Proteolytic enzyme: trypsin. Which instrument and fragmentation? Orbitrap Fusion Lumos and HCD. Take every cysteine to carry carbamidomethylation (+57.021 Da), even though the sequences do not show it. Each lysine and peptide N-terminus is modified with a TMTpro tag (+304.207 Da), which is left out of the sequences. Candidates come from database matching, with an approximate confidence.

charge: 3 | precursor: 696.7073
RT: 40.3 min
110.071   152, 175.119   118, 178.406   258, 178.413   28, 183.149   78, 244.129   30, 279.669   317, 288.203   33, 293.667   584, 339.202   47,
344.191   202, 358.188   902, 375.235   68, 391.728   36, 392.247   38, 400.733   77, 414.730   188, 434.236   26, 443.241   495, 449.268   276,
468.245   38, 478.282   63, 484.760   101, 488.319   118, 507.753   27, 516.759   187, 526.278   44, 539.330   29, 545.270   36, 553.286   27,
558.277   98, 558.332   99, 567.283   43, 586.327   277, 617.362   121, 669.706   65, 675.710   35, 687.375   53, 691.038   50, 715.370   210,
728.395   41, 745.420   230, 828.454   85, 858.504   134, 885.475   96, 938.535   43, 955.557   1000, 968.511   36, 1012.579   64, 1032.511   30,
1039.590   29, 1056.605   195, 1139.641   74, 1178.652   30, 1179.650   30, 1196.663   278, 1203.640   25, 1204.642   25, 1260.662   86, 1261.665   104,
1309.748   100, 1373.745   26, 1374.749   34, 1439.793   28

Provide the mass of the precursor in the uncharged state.
A neutral mass of 2087.100 Da follows from (m/z − 1.00728) × 3.

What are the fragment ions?
110.07 -> immonium H | 175.12 -> y1 | 288.20 -> y2 | 293.67 -> b3++ | 339.20 -> internal PLQ | 358.19 -> b4++ | 375.24 -> y3 | 392.25 -> b1 | 414.73 -> b5++ | 434.24 -> b6-H2O++ | 443.24 -> b6++ | 449.27 -> b2 | 468.25 -> internal PLQE | 478.28 -> y8++ | 488.32 -> y4 | 507.75 -> b7-H2O++ | 516.76 -> b7++ | 558.28 -> b8-H2O++ | 558.33 -> a3 | 567.28 -> b8++ | 586.33 -> b3 | 617.36 -> y5 | 687.38 -> y12++ | 691.04 -> prec-NH3+++ | 715.37 -> b4 | 728.40 -> y6-NH3 | 745.42 -> y6 | 828.45 -> b5 | 858.50 -> y7 | 885.48 -> b6 | 938.54 -> y8-NH3 | 955.56 -> y8 | 968.51 -> b7-CH4SO | 1032.51 -> b7 | 1056.61 -> y9 | 1139.64 -> y10-CH4SO | 1196.66 -> y11-CH4SO | 1203.64 -> y10 | 1204.64 -> y10 isotope | 1260.66 -> y11 | 1261.67 -> y11 isotope | 1309.75 -> y12-CH4SO | 1373.75 -> y12 | 1374.75 -> y12 isotope

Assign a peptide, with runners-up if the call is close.
SGHELGM[Oxidation]TPLQELSLR
How sure: 99%
Runners-up: none in contention

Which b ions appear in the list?
b1, b2, b3, b4, b5, b6, b7 and b8.